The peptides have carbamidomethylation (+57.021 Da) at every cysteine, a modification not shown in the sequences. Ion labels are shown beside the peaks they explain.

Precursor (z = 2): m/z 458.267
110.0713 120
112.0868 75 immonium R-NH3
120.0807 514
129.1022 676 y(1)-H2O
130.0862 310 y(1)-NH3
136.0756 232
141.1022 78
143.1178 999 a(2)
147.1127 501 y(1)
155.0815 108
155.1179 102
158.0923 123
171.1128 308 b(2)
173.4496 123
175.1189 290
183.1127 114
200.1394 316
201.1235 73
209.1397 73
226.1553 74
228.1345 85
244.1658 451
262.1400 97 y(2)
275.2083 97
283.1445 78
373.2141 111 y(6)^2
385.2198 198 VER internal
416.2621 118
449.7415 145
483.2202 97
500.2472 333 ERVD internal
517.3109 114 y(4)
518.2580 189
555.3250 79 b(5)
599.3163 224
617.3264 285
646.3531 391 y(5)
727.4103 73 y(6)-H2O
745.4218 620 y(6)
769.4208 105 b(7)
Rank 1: GLVERVDK (secure)
Monoisotopic mass: 914.5185 Da
Cleavages seen: 6 of 7
Protein match: DNA-binding transcriptional regulator NtrC (HMPREF0397_1031, D5RCU6)
Organism: Fusobacterium nucleatum

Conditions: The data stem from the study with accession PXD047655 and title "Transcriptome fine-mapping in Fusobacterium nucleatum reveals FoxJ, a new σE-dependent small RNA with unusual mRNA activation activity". Organism of origin: Fusobacterium nucleatum subsp. nucleatum ATCC 23726. The sample: strain: ATCC 23726; material: cells; genome: NZ_CP028109.1. Enzyme: trypsin. Measured on Orbitrap Fusion (HCD).